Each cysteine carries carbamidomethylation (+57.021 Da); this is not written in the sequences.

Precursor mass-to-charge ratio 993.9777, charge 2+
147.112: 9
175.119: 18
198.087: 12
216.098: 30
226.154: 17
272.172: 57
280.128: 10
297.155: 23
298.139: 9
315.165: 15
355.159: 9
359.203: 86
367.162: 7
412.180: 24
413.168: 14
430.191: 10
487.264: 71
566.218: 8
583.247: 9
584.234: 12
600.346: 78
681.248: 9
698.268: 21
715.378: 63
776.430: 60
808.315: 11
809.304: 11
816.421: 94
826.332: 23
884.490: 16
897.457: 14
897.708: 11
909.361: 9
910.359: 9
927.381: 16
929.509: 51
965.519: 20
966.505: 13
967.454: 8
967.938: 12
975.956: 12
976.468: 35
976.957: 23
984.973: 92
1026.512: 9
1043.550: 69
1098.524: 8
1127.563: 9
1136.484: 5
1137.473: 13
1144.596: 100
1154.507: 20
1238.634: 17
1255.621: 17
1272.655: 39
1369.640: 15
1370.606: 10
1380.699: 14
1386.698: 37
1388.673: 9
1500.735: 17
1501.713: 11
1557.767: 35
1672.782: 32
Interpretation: QSVDGNNQTNLTDIQSPR
Chance of being right: 99%
Formula: C79H131N27O33 | Mass error: +0.3 ppm | Backbone bonds with an ion: 16 of 17 | Neutral mass: 1985.941 Da
Fragment annotation: y1 = 175.119; b2-H2O = 198.087; b2 = 216.098; y2 = 272.172; b3-H2O = 297.155; b3-NH3 = 298.139; b3 = 315.165; y3 = 359.203; b4-H2O = 412.180; b4-NH3 = 413.168; b4 = 430.191; y4 = 487.264; b6-H2O = 583.247; b6-NH3 = 584.234; y5 = 600.346; b7-NH3 = 698.268; y6 = 715.378; y7 = 816.421; b8-NH3 = 826.332; b9-NH3 = 927.381; y8 = 929.509; precursor-H2O++ = 984.973; y9-NH3 = 1026.512; y9 = 1043.550; y10-NH3 = 1127.563; y10 = 1144.596; b11-NH3 = 1154.507; y11-NH3 = 1255.621; y11 = 1272.655; y12 = 1386.698; y13 = 1500.735; y14 = 1557.767; y15 = 1672.782

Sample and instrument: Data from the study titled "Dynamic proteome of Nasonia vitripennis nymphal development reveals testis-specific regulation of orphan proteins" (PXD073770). The analysed material came from Nasonia vitripennis. Proteolysis was carried out with trypsin. The mass spectrometer was Q Exactive HF.